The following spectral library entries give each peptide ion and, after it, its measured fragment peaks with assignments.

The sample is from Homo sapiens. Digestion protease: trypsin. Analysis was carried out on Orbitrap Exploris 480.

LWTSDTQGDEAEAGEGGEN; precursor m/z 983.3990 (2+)
102.055	4	Imm-E
112.051	11	?
115.050	2	y1-H2O
133.061	12	y1
136.062	7	?
143.070	4	?
144.048	3	?
152.057	5	?
160.043	6	?
176.019	4	?
178.053	100	?
180.049	4	?
187.071	5	?
204.087	4	?
210.026	45	?
212.020	3	?
212.043	5	?
244.093	17	y2-H2O
246.079	3	?
260.043	5	?
262.058	7	?
262.103	6	y2
296.044	2	?
300.171	4	b2
301.114	3	y3-H2O
319.125	4	y3
330.060	2	?
355.080	9	?
358.136	4	y4-H2O
376.147	12	y4
412.145	2	?
430.157	5	int QGDE
455.080	5	?
473.091	9	?
475.094	4	?
501.195	4	?
505.190	3	y5
544.202	3	y6-H2O
562.210	15	y6
603.275	3	b5
630.237	3	?
633.248	17	y7
701.278	2	?
704.325	2	b6
762.294	6	y8
770.146	3	?
814.368	3	b7-H2O
832.377	5	b7
833.336	5	y9
845.382	2	?
854.391	10	?
934.448	2	?
965.422	3	?
974.429	3	?
1004.427	5	b9
1116.418	2	y12-H2O
1133.473	3	b10
1134.456	5	?
1186.509	3	b11-H2O
1204.521	4	b11
1205.508	2	?
1315.543	3	b12-H2O
1333.561	5	b12
1404.608	5	b13
P(correct): 0.99